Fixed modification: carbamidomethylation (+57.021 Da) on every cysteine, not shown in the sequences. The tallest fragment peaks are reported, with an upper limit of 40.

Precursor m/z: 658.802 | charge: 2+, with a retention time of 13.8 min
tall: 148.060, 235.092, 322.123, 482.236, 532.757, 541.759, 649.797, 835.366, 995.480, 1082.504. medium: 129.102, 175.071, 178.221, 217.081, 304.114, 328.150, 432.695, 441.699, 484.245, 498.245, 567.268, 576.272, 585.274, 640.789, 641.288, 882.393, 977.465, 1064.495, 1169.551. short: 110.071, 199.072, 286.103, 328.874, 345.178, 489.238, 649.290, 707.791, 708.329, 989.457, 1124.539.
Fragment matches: 148.060: y1, 235.092: y2, 322.123: y3, 835.366: y8, 345.178: b3, 482.236: b4, 708.329: b6, 882.393: b8, 441.699: b8^2, 995.480: b9, 498.245: b9^2, 1082.504: b10, 541.759: b10^2, 1169.551: b11, 585.274: b11^2, 217.081: y2-18, 304.114: y3-18, 328.150: b3-17, 432.695: b8-18^2, 977.465: b9-18, 489.238: b9-18^2, 1064.495: b10-18, 532.757: b10-18^2, 576.272: b11-18^2, 649.797: precursor-18^2, 175.071: SS internal, 110.071: imm(H)
Candidate peptides:
1) KSEHPESSLSSE	0.99
Chemical formula: C53H85N15O24; Share of listed intensity explained: 81%; Bond coverage: 7 of 11; Residues the ladder does not order: K1-E3, P5-E6

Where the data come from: MS/MS on Orbitrap Fusion ETD, fragmentation by HCD. No biological sample was used; the peptides were synthesised.